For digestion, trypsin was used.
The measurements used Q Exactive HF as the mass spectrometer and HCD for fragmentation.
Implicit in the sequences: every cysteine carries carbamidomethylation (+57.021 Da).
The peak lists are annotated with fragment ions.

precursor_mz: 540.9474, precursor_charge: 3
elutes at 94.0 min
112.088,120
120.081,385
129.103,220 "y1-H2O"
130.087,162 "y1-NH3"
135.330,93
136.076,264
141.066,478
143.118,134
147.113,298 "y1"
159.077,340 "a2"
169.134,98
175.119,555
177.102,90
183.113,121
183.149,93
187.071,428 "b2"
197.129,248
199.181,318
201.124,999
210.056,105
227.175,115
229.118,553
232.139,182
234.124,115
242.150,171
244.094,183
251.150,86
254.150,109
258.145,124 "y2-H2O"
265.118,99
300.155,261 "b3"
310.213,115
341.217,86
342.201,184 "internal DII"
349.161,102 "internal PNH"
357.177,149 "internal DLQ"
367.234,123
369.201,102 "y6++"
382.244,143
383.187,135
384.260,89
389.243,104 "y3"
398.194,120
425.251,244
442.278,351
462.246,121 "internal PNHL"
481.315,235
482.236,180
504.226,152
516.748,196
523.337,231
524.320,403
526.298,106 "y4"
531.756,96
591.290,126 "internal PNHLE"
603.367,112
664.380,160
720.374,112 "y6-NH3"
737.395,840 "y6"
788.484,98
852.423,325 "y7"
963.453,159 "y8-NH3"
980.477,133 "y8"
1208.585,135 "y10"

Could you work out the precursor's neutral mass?
By the relation M = (m/z − 1.00728) × 3, M is 1619.820 Da.

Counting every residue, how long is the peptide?
Number of residues: 14.

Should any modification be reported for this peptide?
No modification to report.

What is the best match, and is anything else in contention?
ADIIDLQDPNHLEK 99%

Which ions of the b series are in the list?
b2 and b3.

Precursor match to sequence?
Compared with the calculated m/z (540.9458), the error amounts to +3.0 ppm.

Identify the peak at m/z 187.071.
m/z 187.071, ion b2, the first 2 residues (AD), charge 1+.